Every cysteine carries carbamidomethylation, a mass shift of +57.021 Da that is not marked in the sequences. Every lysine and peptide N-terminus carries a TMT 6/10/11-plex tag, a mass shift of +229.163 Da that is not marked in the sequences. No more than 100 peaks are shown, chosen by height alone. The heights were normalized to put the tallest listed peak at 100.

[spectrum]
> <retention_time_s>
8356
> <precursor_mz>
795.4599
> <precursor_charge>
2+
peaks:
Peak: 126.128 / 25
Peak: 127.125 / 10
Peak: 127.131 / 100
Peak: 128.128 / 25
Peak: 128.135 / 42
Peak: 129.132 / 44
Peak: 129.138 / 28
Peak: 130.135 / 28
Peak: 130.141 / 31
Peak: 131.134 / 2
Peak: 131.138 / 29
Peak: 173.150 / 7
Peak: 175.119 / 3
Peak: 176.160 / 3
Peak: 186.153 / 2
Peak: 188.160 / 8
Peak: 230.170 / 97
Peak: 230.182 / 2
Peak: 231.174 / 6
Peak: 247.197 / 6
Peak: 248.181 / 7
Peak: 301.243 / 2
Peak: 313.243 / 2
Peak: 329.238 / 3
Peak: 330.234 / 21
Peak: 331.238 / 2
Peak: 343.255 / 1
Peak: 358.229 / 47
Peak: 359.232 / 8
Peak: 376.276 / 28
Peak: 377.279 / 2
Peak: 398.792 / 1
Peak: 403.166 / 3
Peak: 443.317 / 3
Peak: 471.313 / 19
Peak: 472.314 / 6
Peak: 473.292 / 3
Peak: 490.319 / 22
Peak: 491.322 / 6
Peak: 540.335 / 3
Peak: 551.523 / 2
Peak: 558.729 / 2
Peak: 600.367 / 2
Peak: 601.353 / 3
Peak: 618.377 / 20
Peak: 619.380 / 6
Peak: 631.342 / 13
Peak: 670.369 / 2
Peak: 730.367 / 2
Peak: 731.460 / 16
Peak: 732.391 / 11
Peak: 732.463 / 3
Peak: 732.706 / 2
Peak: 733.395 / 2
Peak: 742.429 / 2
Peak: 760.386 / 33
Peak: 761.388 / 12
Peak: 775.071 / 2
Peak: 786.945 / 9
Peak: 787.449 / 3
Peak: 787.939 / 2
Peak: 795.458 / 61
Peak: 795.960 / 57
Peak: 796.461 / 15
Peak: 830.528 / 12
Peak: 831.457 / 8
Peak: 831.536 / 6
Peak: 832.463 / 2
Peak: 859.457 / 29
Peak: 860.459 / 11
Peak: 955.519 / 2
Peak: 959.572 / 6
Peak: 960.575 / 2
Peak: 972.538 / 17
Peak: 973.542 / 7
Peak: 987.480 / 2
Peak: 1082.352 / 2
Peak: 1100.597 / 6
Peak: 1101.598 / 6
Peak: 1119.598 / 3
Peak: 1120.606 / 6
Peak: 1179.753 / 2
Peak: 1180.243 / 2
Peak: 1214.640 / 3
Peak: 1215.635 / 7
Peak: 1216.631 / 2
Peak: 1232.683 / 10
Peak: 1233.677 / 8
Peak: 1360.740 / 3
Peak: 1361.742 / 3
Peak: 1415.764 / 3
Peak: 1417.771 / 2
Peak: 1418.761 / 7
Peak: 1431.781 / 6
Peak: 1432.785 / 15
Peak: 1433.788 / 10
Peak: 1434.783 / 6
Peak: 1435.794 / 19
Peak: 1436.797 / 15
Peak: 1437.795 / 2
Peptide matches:
- QLCEVLQNK (prob. 99%)
Modified residues: only the fixed ones; Calculated monoisotopic mass: 1588.9013 Da; Order not fixed by the main ion series: none
Fragment ions: 127.131: reporter ion | 230.170: whole tag | 795.458: p++ | 795.960: p++ 13C | 358.229: b1 | 129.132: reporter ion | 128.135: reporter ion | 760.386: b4 | 130.141: reporter ion | 131.138: reporter ion | 859.457: b5 | 130.135: reporter ion | 129.138: reporter ion | 376.276: y1 | 126.128: reporter ion | 128.128: reporter ion | 490.319: y2 | 330.234: a1 | 618.377: y3 | 471.313: b2 | 972.538: b6 | 731.460: y4 | 796.461: p++ 13C2 | 631.342: b3 | 761.388: b4 13C | 830.528: y5 | 860.459: b5 13C | 732.391: a4 | 1232.683: y8 | 127.125: reporter ion | 786.945: p-NH3++ | 359.232: b1 13C | 831.457: a5 | 1233.677: y8 13C | 973.542: b6 13C | 1101.598: y7-H2O | 1100.597: b7 | 619.380: y3 13C | 959.572: y6 | 472.314: b2 13C | 491.322: y2 13C | 831.536: y5 13C | 231.174: whole tag 13C | 443.317: a2 | 787.449: p-NH3++ 13C | 732.463: y4 13C | 601.353: y3-NH3 | 473.292: y2-NH3 | 1119.598: y7 | 403.166: internal LCE | 1214.640: b8 | 832.463: a5 13C | 960.575: y6 13C | 600.367: y3-H2O | 377.279: y1 13C | 733.395: a4 13C | 955.519: b6-NH3 | 131.134: reporter ion | 331.238: a1 13C

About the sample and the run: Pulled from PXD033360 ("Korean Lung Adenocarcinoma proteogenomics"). The biological material was derived from Homo sapiens. Sample conditions: material: lung tissue; clinical group: never-smoker lung adenocarcinoma without EGFR or ALK alteration; extract: tryptic peptides, high-pH reversed-phase fraction, global proteome; fraction: 8. The proteins underwent trypsin digestion. Run on Q Exactive, fragmented with HCD.